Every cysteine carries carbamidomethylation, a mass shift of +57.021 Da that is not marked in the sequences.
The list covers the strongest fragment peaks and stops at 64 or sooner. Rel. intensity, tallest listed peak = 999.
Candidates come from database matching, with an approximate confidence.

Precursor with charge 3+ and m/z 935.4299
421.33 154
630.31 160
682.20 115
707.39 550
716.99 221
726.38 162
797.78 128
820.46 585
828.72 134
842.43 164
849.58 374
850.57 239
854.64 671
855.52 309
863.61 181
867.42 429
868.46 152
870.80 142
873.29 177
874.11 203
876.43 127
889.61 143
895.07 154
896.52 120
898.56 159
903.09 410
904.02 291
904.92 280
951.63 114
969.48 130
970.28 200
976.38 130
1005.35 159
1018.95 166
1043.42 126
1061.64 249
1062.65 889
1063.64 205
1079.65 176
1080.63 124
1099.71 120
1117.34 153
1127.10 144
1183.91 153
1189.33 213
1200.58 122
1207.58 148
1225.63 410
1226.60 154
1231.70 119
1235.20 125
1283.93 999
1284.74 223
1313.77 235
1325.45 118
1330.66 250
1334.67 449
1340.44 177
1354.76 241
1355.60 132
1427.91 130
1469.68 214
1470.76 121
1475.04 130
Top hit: HTTVNENAPDQKDEYELLCLDGSR (99%)
Theoretical neutral mass: 2803.2719 Da
Precursor error: -1.4 ppm
Cleavages seen: 12 of 23
Observed mass: 2803.268 Da
Peak assignments: 421.33 = b(4)-H2O; 707.39 = y(6); 716.99 = b(13)-H2O++; 820.46 = y(7); 854.64 = y(14)-H2O++; 867.42 = b(8); 868.46 = b(8) M+1; 969.48 = y(16)++; 1005.35 = y(17)++; 1062.65 = y(9); 1063.64 = y(9) M+1; 1079.65 = b(10); 1080.63 = b(10) M+1; 1183.91 = y(20)++; 1207.58 = b(11); 1225.63 = y(10); 1226.60 = y(10) M+1; 1283.93 = y(22)++; 1354.76 = y(11); 1355.60 = y(11) M+1; 1469.68 = y(12); 1470.76 = y(12) M+1

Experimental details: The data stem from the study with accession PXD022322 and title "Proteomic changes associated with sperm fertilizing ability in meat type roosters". The sample analysed here came from Gallus gallus. Experimental condition: material: spermatozoa. Proteins were proteolysed with trypsin. Data were collected on LTQ Orbitrap Velos. Fragment tolerance: 0.5 m/z.